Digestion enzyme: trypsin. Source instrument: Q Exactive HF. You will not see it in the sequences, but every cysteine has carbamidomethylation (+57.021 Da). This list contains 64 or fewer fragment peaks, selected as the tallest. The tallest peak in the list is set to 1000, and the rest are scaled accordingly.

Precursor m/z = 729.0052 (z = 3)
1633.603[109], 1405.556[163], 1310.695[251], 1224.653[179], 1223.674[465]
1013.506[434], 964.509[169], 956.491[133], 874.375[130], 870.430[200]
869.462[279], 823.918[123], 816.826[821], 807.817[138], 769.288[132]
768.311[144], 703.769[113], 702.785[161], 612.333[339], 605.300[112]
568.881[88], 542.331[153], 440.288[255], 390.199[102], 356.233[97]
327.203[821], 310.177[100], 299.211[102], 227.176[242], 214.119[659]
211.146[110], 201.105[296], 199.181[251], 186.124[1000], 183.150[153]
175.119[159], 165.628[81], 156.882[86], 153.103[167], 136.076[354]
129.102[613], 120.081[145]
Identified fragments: y3 (390.199), y15++ (816.826), b2 (214.119), b3 (327.203), b4 (440.288), y1-H2O (129.102), y15-H2O++ (807.817), b3-NH3 (310.177), a2 (186.124), a3 (299.211), internal LP-CO (183.150), internal LL-CO (199.181), internal LP (211.146), internal LL (227.176)
Candidate: NVLLLPM[Oxidation]GACDDGAHSQNEK
Chance of being right: 90%
Other possibilities: none found
Modifications: oxidation on M7
Elemental formula: C89H145N27O33S2
Calculated mass: 2183.9940 Da
Matched intensity: 51%
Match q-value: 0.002
Stretches of unproven order: N1-V2, P6-Q17, N18-K20